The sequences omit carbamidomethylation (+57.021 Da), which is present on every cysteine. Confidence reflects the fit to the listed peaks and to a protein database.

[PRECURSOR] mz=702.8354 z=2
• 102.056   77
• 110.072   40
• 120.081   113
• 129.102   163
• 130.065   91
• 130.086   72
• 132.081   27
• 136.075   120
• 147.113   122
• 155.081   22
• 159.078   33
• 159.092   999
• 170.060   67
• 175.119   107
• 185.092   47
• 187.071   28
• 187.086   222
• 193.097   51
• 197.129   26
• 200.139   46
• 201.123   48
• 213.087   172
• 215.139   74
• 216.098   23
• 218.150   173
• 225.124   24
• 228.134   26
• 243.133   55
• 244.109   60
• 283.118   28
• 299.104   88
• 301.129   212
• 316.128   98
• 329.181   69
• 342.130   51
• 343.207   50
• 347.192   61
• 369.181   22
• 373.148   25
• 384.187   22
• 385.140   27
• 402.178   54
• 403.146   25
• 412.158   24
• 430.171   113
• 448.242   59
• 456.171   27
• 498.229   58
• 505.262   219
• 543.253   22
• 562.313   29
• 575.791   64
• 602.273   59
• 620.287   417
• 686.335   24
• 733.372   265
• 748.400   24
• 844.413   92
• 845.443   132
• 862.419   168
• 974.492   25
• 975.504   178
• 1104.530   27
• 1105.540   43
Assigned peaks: 102.056: imm(E) | 129.102: y1-H2O | 130.086: y1-NH3 | 147.113: y1 | 159.078: internal GT | 159.092: imm(W) | 200.139: y2-H2O | 201.123: y2-NH3 | 215.139: internal EL-CO | 218.150: y2 | 225.124: internal EL-H2O | 243.133: internal EL | 244.109: internal GW | 283.118: b3-H2O | 301.129: b3 | 316.128: internal WE | 329.181: y3-H2O | 347.192: y3 | 373.148: internal GWE | 402.178: a4 | 403.146: internal N[+0.9840]GTE | 412.158: b4-H2O | 430.171: b4 | 448.242: y4 | 505.262: y5 | 543.253: b5 | 602.273: y6-H2O | 620.287: y6 | 733.372: y7 | 844.413: y8-H2O | 862.419: y8 | 975.504: y9 | 1104.530: y10
Candidate peptides:
1. GGWELELN[+0.9840]GTEAK - near certain
Chemical formula: C61H93N15O23 | Theoretical neutral mass: 1403.6569 Da | Precursor error: -0.4 ppm | Taxon: Homo sapiens | Precursor neutral mass: 1403.656 Da

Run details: Biological source: Homo sapiens. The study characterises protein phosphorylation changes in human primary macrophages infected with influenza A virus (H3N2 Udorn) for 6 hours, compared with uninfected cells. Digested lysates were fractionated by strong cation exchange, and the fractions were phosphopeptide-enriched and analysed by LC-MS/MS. HEPES/NP-40 lysis, reduction, alkylation, in-solution trypsin digestion, C18 desalting, SCX fractionation, Fe-IMAC phosphopeptide enrichment; EASY-nLC C18 nano-LC on a Q Exactive, positive-mode DDA top-10 HCD, 110 min gradient. Sample details: material: primary macrophages; treatment: influenza A virus infection (H3N2 Udorn); time: 6 h; extract: phosphopeptide enrichment (iron affinity); method: Q Exactive positive DDA top10 HCD, 110 min gradient. Method used for fragmentation: HCD.